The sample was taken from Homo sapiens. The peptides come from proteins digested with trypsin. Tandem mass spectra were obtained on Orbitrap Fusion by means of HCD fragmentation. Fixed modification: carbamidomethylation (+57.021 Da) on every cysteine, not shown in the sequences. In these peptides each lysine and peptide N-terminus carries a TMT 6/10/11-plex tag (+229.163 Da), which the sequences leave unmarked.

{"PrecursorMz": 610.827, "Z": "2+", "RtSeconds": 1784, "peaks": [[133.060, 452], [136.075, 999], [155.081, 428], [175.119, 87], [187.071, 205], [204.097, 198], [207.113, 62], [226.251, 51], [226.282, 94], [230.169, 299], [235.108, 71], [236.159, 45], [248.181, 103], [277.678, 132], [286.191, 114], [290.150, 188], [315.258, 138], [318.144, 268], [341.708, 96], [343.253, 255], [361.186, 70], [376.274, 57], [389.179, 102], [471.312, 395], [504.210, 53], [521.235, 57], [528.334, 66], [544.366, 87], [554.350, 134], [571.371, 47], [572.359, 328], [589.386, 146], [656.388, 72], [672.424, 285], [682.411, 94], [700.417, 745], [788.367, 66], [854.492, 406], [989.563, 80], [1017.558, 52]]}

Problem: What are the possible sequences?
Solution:
* IQTQPGYAN | 0.99

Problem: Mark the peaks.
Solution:
133.060	y_1
136.075	immonium Y
155.081	internal PG
187.071	y_2-NH3
204.097	y_2
207.113	internal YA-CO
230.169	whole tag
235.108	internal YA
315.258	a_1
318.144	internal PGY
343.253	b_1
389.179	internal PGYA
471.312	b_2
504.210	y_5-NH3
521.235	y_5
544.366	a_3
554.350	b_3-H2O
572.359	b_3
672.424	a_4
682.411	b_4-H2O
700.417	b_4
854.492	b_6
989.563	a_7
1017.558	b_7

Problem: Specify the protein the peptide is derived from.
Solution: Solute carrier family 25 member 3 (SLC25A3, Q00325), residues 190 to 198.

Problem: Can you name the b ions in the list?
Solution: b1, b2, b3, b4, b6 and b7.

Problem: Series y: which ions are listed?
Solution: y1, y2 and y5.